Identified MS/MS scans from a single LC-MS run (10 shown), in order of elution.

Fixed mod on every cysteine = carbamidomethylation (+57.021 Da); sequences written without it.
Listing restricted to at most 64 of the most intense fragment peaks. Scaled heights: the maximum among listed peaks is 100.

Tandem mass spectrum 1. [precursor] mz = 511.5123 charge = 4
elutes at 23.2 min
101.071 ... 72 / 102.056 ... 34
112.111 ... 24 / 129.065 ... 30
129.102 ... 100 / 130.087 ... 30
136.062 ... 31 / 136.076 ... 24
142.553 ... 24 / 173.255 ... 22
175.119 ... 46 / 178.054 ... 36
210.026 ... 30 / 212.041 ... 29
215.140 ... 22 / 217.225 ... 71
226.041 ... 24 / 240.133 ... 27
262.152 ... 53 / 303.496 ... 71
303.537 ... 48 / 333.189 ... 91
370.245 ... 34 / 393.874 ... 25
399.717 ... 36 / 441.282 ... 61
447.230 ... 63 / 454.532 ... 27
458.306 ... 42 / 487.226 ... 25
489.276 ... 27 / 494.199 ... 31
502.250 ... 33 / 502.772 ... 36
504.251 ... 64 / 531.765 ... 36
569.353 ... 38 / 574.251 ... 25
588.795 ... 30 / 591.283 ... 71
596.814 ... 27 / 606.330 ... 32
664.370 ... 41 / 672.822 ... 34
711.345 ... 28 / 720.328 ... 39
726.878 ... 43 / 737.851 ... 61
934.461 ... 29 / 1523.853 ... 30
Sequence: KQLAQSSQTHTIESGNASR
ID confidence: firm
Alternatives: n/a
Annotation: 333.189 (y(3)) | 101.071 (immonium Q) | 591.283 (y(6)) | 504.251 (y(5)) | 447.230 (y(4)) | 737.851 (y(14)^2) | 441.282 (b(4)) | 262.152 (y(2)) | 175.119 (y(1)) | 726.878 (b(13)^2) | 720.328 (y(7)) | 370.245 (b(3)) | 102.056 (immonium E) | 934.461 (y(9)) | 596.814 (b(11)-18^2) | 240.133 (b(2)-17) | 487.226 (y(5)-17) | 574.251 (y(6)-17)

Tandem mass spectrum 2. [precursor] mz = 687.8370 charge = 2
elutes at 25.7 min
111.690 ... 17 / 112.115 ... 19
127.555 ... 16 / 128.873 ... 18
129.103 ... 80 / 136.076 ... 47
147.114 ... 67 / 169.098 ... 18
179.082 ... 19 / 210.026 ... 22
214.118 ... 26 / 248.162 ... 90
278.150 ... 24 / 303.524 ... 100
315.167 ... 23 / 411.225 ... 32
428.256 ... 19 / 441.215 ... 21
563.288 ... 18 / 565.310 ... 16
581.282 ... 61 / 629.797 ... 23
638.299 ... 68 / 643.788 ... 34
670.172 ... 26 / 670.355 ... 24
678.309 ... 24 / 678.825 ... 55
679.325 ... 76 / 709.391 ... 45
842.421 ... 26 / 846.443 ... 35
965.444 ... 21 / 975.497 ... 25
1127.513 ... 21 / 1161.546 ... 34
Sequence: VNGEEHGQLYTK
ID confidence: firm
Alternatives: n/a
Annotation: 248.162 (y(2)) | 129.103 (y(1)-18) | 679.325 (prec-17^2) | 638.299 (y(11)^2) | 147.114 (y(1)) | 581.282 (y(10)^2) | 678.825 (prec-18^2) | 136.076 (immonium Y) | 709.391 (y(6)) | 846.443 (y(7)) | 1161.546 (y(10)) | 411.225 (y(3)) | 214.118 (b(2)) | 975.497 (y(8)) | 629.797 (y(11)-17^2) | 1127.513 (b(10))

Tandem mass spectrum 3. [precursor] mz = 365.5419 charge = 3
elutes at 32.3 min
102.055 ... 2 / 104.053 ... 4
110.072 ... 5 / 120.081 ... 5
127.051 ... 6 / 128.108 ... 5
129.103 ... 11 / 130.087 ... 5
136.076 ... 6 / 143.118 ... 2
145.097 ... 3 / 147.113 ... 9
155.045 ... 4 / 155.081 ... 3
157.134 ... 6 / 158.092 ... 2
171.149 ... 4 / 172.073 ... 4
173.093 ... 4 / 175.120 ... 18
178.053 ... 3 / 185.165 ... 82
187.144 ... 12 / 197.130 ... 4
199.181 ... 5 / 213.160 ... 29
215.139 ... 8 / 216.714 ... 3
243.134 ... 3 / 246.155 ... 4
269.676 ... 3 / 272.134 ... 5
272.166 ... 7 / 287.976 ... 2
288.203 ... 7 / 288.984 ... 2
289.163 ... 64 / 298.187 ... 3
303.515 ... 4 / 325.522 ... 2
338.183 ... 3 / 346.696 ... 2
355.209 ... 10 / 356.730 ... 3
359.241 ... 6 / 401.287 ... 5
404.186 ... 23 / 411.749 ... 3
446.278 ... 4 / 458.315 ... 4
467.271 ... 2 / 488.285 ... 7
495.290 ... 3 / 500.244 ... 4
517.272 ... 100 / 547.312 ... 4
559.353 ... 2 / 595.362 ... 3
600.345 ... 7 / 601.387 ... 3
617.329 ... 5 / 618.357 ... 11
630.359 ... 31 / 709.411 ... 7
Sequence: GNTLNGHIIR
ID confidence: good
Alternatives: n/a
Annotation: 175.120 (y(1)) | 355.209 (y(6)^2) | 709.411 (y(6)) | 288.203 (y(2)) | 110.072 (immonium H) | 401.287 (y(3)) | 172.073 (b(2)) | 155.045 (b(2)-17) | 500.244 (b(5)) | 298.187 (y(5)^2) | 269.676 (y(4)^2) | 411.749 (y(7)^2) | 595.362 (y(5)) | 158.092 (y(1)-17) | 346.696 (y(6)-17^2)

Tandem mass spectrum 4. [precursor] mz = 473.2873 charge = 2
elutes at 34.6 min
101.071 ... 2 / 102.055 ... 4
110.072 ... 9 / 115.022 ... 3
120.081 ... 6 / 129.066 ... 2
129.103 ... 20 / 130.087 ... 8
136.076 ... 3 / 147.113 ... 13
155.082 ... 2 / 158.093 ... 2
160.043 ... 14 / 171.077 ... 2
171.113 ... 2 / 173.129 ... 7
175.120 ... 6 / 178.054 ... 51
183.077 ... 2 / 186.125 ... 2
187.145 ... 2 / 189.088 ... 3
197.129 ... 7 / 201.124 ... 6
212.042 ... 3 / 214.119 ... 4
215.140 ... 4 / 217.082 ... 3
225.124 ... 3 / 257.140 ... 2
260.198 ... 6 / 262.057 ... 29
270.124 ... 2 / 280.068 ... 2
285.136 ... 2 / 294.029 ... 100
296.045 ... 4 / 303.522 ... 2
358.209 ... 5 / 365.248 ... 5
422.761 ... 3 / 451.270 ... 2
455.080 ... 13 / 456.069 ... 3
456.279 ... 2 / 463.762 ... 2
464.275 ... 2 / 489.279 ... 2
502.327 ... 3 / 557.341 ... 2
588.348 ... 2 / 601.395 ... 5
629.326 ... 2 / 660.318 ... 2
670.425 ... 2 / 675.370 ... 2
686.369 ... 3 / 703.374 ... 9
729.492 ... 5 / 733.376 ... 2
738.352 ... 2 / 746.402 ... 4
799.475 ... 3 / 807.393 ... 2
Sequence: TDKVELLK
ID confidence: good
Alternatives: n/a
Annotation: 129.103 (y(1)-18) | 147.113 (y(1)) | 130.087 (y(1)-17) | 260.198 (y(2)) | 365.248 (y(6)^2) | 601.395 (y(5)) | 729.492 (y(6)) | 102.055 (immonium E) | 686.369 (b(6)) | 189.088 (a(2)) | 422.761 (y(7)^2) | 217.082 (b(2)) | 502.327 (y(4)) | 464.275 (prec-18^2)

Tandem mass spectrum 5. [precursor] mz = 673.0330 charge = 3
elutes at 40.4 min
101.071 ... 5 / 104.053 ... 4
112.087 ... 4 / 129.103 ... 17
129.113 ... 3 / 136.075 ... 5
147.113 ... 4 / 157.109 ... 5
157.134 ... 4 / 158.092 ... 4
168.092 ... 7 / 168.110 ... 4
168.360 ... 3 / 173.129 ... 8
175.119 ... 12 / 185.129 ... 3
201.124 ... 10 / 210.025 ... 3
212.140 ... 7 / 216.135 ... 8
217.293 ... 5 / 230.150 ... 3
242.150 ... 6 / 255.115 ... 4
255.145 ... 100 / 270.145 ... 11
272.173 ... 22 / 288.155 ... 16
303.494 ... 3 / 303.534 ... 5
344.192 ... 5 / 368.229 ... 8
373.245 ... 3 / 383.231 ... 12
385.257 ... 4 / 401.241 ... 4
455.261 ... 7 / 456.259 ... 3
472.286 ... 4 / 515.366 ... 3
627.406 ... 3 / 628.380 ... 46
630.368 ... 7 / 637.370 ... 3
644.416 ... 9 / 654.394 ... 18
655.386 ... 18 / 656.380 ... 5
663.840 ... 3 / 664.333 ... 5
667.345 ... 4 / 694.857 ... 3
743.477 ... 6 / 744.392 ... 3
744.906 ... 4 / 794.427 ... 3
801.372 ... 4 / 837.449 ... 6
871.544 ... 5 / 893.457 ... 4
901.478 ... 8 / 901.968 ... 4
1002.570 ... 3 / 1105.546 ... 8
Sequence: SKQSVVEEQMQVEIVRK
ID confidence: good
Alternatives: n/a
Annotation: 129.103 (y(1)-18) | 644.416 (y(5)) | 216.135 (b(2)) | 901.478 (y(15)^2) | 743.477 (y(6)) | 837.449 (y(14)^2) | 101.071 (immonium Q) | 344.192 (b(3)) | 871.544 (y(7)) | 112.087 (immonium R-17) | 147.113 (y(1)) | 385.257 (y(3)-17) | 104.053 (immonium M) | 667.345 (prec-17^3) | 129.113 (immonium R) | 694.857 (y(11)^2) | 1002.570 (y(8)) | 744.392 (y(12)^2) | 515.366 (y(4))

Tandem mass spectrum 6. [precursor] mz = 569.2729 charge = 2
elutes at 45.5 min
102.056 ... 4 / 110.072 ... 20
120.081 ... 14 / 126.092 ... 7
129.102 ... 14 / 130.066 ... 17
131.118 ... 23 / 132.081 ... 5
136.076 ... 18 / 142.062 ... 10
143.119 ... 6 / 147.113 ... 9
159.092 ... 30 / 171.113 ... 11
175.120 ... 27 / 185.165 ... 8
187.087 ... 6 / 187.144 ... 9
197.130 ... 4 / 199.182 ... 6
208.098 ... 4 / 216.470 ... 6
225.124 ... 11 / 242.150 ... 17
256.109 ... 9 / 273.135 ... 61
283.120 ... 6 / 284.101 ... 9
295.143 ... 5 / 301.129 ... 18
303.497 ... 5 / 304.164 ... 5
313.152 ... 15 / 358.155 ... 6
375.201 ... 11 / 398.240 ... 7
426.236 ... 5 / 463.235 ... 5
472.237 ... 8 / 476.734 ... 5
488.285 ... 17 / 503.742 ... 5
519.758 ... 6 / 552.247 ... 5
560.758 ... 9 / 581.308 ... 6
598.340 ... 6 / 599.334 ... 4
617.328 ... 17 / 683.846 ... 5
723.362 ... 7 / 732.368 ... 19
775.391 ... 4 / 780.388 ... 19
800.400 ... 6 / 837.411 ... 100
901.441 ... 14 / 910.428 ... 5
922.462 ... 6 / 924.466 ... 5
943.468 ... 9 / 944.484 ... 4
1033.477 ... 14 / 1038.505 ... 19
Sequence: NWGYELAER
ID confidence: firm
Alternatives: n/a
Annotation: 837.411 (y(7)) | 273.135 (a(2)) | 159.092 (immonium W) | 175.120 (y(1)) | 780.388 (y(6)) | 301.129 (b(2)) | 136.076 (immonium Y) | 617.328 (y(5)) | 488.285 (y(4)) | 375.201 (y(3)) | 284.101 (b(2)-17) | 560.758 (prec-17^2) | 358.155 (b(3)) | 283.120 (b(2)-18) | 503.742 (y(8)-17^2) | 304.164 (y(2)) | 102.056 (immonium E)

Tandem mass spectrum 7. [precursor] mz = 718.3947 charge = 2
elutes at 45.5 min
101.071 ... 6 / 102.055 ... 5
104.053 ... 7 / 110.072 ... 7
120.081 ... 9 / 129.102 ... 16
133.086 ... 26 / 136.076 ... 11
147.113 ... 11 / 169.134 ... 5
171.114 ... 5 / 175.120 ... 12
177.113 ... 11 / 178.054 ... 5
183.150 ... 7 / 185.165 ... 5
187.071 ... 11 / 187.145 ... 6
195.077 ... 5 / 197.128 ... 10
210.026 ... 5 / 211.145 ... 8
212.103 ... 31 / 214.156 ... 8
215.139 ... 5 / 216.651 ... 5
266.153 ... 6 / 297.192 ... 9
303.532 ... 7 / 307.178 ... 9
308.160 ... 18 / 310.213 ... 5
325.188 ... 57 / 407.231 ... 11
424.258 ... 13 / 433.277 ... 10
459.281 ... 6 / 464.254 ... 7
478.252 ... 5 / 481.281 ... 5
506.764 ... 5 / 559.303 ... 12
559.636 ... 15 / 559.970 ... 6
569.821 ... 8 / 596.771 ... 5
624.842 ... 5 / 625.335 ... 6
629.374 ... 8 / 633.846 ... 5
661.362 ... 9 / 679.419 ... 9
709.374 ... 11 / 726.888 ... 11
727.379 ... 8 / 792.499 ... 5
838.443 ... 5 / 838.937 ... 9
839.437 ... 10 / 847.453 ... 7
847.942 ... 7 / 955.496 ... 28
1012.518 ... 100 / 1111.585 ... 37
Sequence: NPLVGPNDNALGVR
ID confidence: good
Alternatives: n/a
Annotation: 1012.518 (y(10)) | 325.188 (b(3)) | 1111.585 (y(11)) | 212.103 (b(2)) | 955.496 (y(9)) | 308.160 (b(3)-17) | 424.258 (b(4)) | 175.120 (y(1)) | 407.231 (b(4)-17) | 307.178 (b(3)-18) | 297.192 (a(3)) | 661.362 (y(13)^2) | 727.379 (y(7)-17) | 629.374 (y(6)) | 211.145 (internal-PL) | 464.254 (b(5)-17) | 183.150 (internal-PL-28) | 171.114 (internal-LG) | 506.764 (y(10)^2) | 481.281 (b(5)) | 310.213 (internal-PLV) | 478.252 (y(9)^2) | 195.077 (b(2)-17)

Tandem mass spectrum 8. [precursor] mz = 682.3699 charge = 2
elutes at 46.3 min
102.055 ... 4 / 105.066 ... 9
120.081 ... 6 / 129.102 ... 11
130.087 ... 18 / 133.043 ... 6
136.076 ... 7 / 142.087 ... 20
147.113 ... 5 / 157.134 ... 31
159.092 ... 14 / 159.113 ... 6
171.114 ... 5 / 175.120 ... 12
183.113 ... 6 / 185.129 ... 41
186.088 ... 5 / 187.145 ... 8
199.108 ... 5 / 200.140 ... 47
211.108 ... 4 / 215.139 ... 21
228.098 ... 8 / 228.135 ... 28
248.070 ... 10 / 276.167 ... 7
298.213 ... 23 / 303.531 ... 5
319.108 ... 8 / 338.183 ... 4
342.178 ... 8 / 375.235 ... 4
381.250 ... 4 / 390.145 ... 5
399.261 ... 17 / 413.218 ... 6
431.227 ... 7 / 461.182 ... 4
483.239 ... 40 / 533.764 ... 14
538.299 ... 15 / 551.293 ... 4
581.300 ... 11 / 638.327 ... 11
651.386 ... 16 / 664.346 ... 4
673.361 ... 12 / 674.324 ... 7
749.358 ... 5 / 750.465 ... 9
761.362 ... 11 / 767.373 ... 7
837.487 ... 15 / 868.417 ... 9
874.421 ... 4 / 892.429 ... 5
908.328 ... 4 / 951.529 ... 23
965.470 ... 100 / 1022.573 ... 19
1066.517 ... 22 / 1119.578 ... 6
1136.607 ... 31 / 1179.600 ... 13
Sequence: AILTPTESGFTAR
ID confidence: firm
Alternatives: n/a
Annotation: 965.470 (y(9)) | 185.129 (b(2)) | 483.239 (y(9)^2) | 157.134 (a(2)) | 298.213 (b(3)) | 1066.517 (y(10)) | 215.139 (internal-LT) | 399.261 (b(4)) | 533.764 (y(10)^2) | 1179.600 (y(11)) | 175.120 (y(1)) | 673.361 (prec-18^2) | 581.300 (y(11)-18^2) | 638.327 (y(6)) | 868.417 (y(8)) | 187.145 (internal-LT-28) | 767.373 (y(7)) | 120.081 (immonium F) | 171.114 (internal-TP-28) | 749.358 (y(7)-18) | 199.108 (internal-TP) | 551.293 (y(5)) | 381.250 (b(4)-18) | 102.055 (immonium E)

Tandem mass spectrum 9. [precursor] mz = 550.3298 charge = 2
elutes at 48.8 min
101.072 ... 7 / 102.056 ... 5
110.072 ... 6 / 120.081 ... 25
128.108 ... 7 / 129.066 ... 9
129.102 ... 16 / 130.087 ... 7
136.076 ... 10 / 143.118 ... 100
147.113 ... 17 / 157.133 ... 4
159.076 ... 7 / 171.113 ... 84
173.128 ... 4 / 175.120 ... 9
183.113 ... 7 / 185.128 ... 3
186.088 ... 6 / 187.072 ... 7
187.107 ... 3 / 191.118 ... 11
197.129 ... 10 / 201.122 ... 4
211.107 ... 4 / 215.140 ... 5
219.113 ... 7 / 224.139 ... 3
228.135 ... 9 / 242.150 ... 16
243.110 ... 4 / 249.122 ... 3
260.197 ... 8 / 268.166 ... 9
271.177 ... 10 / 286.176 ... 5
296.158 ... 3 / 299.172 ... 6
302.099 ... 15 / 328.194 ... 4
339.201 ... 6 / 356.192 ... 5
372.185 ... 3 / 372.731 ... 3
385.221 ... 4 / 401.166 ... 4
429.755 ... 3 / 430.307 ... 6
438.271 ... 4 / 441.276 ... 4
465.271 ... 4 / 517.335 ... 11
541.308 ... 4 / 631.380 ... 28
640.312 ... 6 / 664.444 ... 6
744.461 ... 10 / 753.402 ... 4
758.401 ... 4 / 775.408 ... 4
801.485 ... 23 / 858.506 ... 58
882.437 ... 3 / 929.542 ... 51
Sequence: GLAGGLNSGLLK
ID confidence: firm
Alternatives: n/a
Annotation: 143.118 (a(2)) | 171.113 (b(2)) | 858.506 (y(9)) | 929.542 (y(10)) | 631.380 (y(6)) | 801.485 (y(8)) | 147.113 (y(1)) | 129.102 (y(1)-18) | 242.150 (b(3)) | 517.335 (y(5)) | 271.177 (a(4)) | 744.461 (y(7)) | 129.066 (internal-AG) | 228.135 (internal-LN) | 260.197 (y(2)) | 101.072 (internal-AG-28) | 130.087 (y(1)-17) | 430.307 (y(4)) | 186.088 (internal-AGG) | 299.172 (b(4)) | 356.192 (b(5)) | 157.133 (internal-LA-28) | 465.271 (y(10)^2) | 372.731 (y(7)^2) | 185.128 (internal-LA) | 429.755 (y(9)^2) | 224.139 (b(3)-18) | 372.185 (internal-GLNS)

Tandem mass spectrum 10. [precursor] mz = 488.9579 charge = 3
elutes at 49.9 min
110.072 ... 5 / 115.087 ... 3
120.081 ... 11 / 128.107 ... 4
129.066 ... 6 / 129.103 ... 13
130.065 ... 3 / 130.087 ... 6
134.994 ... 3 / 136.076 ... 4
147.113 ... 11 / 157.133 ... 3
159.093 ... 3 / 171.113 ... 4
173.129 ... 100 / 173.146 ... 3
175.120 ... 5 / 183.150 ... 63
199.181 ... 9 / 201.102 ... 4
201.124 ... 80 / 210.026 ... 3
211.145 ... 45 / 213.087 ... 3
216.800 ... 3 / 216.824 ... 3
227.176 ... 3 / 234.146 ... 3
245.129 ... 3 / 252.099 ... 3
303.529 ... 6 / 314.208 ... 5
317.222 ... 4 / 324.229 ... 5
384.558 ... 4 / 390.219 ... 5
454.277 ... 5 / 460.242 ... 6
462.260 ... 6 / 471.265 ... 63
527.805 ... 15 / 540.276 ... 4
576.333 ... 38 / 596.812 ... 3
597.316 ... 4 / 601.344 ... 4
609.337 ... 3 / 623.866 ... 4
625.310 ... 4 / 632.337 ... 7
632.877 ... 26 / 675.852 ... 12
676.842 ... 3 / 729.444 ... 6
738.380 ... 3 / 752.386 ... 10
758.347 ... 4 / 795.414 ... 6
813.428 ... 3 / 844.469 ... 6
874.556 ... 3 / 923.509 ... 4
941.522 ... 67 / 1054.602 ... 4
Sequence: SLLPLPDKFHGLK
ID confidence: firm
Alternatives: n/a
Annotation: 173.129 (a(2)) | 201.124 (b(2)) | 941.522 (y(8)) | 471.265 (y(8)^2) | 183.150 (internal-LP-28) | 211.145 (internal-LP) | 576.333 (y(10)^2) | 632.877 (y(11)^2) | 527.805 (y(9)^2) | 129.103 (y(1)-18) | 120.081 (immonium F) | 147.113 (y(1)) | 199.181 (internal-LL-28) | 130.087 (y(1)-17) | 462.260 (y(8)-18^2) | 729.444 (y(6)) | 844.469 (y(7)) | 324.229 (internal-LLP) | 314.208 (b(3)) | 454.277 (y(4)) | 110.072 (immonium H) | 384.558 (y(10)^3) | 625.310 (internal-PDKFH) | 623.866 (y(11)-18^2) | 171.113 (internal-GL) | 601.344 (y(5)) | 317.222 (y(3)) | 923.509 (y(8)-18) | 1054.602 (y(9)) | 213.087 (internal-PD) | 227.176 (internal-LL)

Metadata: The biological material was derived from Cohnella sp. Experimental condition: strain: 56 VKM B-36720; genome: JAZDQE000000000; material: culture supernatant (secretome); extract: in-gel tryptic digest. Proteins were subjected to digestion with trypsin. Recorded with HCD fragmentation (instrument: Q Exactive HF).